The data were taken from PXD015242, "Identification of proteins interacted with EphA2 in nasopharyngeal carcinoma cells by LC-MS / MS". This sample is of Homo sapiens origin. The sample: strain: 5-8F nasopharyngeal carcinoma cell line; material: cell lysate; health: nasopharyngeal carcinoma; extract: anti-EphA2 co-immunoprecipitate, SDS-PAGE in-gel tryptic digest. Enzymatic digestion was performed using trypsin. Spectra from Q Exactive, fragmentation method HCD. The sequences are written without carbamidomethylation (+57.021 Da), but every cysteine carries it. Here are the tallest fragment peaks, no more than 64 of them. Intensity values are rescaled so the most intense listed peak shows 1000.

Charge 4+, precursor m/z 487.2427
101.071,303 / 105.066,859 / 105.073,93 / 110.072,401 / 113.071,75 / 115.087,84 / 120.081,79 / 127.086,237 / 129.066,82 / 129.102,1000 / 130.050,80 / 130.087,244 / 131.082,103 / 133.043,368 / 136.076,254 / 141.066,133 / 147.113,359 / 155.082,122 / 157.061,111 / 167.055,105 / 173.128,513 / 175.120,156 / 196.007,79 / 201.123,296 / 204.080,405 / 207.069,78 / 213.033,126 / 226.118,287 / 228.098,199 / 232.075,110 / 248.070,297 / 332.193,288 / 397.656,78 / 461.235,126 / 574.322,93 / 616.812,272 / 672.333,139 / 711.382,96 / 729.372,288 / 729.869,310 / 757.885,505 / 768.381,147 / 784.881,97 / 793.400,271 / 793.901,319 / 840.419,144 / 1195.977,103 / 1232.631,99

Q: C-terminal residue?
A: Lysine [K].

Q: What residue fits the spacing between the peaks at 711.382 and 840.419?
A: With a residue mass of 129.043, glutamate (E) matches the gap of 129.037.

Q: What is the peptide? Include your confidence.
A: ISCAGPQTYKEHLEGQK - very strong, 99%

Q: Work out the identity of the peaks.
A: 147.113 [y1], 332.193 [y3], 461.235 [y4], 574.322 [y5], 711.382 [y6], 840.419 [y7], 1232.631 [y10], 616.812 [y10(2+)], 729.372 [y12(2+)], 757.885 [y13(2+)], 793.400 [y14(2+)], 201.123 [b2], 129.102 [y1-H2O], 130.087 [y1-NH3], 672.333 [y11-NH3(2+)], 784.881 [y14-NH3(2+)], 173.128 [a2], 127.086 [internal GP-CO], 129.066 [internal AG], 155.082 [internal GP], 204.080 [internal CA-CO], 226.118 [internal PQ], 232.075 [internal CA], 248.070 [internal SC], 101.071 [Q immonium], 110.072 [H immonium], 133.043 [C(cam) immonium], 136.076 [Y immonium], 729.869 [y12(2+)+i], 793.901 [y14(2+)+i]

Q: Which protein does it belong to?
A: Zinc finger RNA-binding protein (ZFR, Q96KR1), residues 338 to 354.

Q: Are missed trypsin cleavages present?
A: 1, after K10.

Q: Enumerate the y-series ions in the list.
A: y1, y3, y4, y5, y6, y7, y10, y12, y13 and y14.